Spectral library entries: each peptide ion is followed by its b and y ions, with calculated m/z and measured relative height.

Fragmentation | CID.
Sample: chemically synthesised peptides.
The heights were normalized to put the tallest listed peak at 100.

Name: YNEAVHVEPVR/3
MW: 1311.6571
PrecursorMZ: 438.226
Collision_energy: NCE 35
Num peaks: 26
175.119 1 y1
186.124 1 y3++
274.187 1 y2
278.114 16 b2
300.179 1 y5++
357.664 3 b6++
368.709 24 y6++
371.240 8 y3
407.156 5 b3
407.198 5 b7++
418.243 36 y7++
453.761 13 y8++
471.719 2 b8++
478.193 1 b4
500.283 4 y4
518.283 100 y9++
520.246 1 b9++
575.304 67 y10++
577.262 2 b5
599.351 5 y5
714.321 1 b6
736.410 2 y6
813.389 1 b7
835.478 1 y7
906.516 1 y8
942.432 1 b8

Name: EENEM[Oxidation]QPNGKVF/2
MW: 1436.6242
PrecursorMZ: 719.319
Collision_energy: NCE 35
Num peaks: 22
259.092 1 b2
265.155 17 y2
373.135 2 b3
393.250 3 y3
450.271 9 y4
502.178 4 b4
533.255 1 y9++
564.314 4 y5
587.246 14 b10++
590.277 7 y10++
636.780 100 b11++
649.213 6 b5
661.367 54 y6
777.272 25 b6
789.425 6 y7
936.461 6 y8
988.368 5 b8
1045.389 3 b9
1065.503 4 y9
1173.484 21 b10
1179.546 5 y10
1272.552 1 b11

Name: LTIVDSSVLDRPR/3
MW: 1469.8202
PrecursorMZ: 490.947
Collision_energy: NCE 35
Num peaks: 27
175.119 1 y1
215.139 11 b2
272.154 1 y4++
272.172 1 y2
328.223 1 b3
378.230 1 y6++
421.746 1 y7++
427.292 2 b4
428.273 2 y3
465.262 5 y8++
522.775 20 y9++
542.318 1 b5
543.300 1 y4
572.309 31 y10++
600.335 1 b11++
629.350 100 b6
656.384 1 y5
679.375 21 y12++
716.383 1 b7
755.452 1 y6
815.451 1 b8
842.484 1 y7
928.535 1 b9
929.516 1 y8
1043.562 1 b10
1044.543 1 y9
1199.663 1 b11

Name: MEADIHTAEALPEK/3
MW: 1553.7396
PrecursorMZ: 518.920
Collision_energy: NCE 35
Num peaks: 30
147.113 1 y1
187.108 3 y3++
261.090 20 b2
276.155 6 y2
279.168 1 y5++
332.127 3 b3
349.152 3 b6++
373.208 6 y3
379.208 1 y7++
399.676 5 b7++
435.195 6 b8++
447.154 13 b4
486.292 8 y4
498.261 18 y9++
535.235 2 b10++
554.803 25 y10++
557.329 2 y5
560.238 9 b5
591.777 1 b11++
612.317 22 y11++
640.303 5 b12++
647.836 100 y12++
686.372 5 y6
697.297 17 b6
704.824 3 b13++
712.357 57 y13++
757.409 3 y7
858.457 5 y8
995.516 1 y9
1182.546 1 b11

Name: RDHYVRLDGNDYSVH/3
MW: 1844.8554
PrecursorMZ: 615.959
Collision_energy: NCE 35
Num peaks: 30
253.124 1 y4++
255.145 2 y2
272.135 6 b2
336.167 1 b5++
342.177 1 y3
396.170 1 y7++
409.194 1 b3
414.217 3 b6++
505.241 10 y4
510.225 1 y9++
528.273 28 b8++
556.783 1 b9++
572.258 3 b4
588.276 3 y10++
620.267 1 y5
671.318 47 b11++
671.326 47 b5
719.341 1 y12++
734.310 1 y6
752.850 8 b12++
787.871 30 y13++
791.332 7 y7
796.366 25 b13++
827.427 1 b6
845.900 100 b14++
906.359 1 y8
940.511 1 b7
1019.443 1 y9
1055.538 1 b8
1274.612 1 y11

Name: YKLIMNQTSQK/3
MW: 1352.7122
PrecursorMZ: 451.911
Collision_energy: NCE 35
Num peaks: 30
138.089 1 y2++
147.113 8 y1
203.128 4 b3++
232.129 7 y4++
275.171 10 y2
292.166 32 b2
296.158 8 y5++
325.191 17 b5++
353.180 33 y6++
362.203 42 y3
382.212 19 b6++
405.250 10 b3
418.700 60 y7++
446.241 100 b7++
463.251 80 y4
475.242 9 y8++
496.765 17 b8++
518.334 45 b4
531.784 33 y9++
540.281 11 b9++
591.310 39 y5
595.832 27 y10++
604.311 19 b10++
649.374 21 b5
705.353 19 y6
763.417 5 b6
836.393 3 y7
891.476 5 b7
1062.561 1 y9
1079.555 2 b9

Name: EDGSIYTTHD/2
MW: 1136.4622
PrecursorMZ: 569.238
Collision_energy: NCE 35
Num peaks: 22
245.077 2 b2
271.104 4 y2
302.098 1 b3
318.635 1 y5++
372.151 12 y3
375.177 1 y6++
389.130 2 b4
418.693 1 y7++
447.204 1 y8++
473.199 62 y4
502.214 9 b5
502.720 9 b9++
504.717 1 y9++
636.262 100 y5
665.278 2 b6
749.346 21 y6
766.325 1 b7
836.378 2 y7
867.373 1 b8
893.400 7 y8
1004.432 1 b9
1008.427 1 y9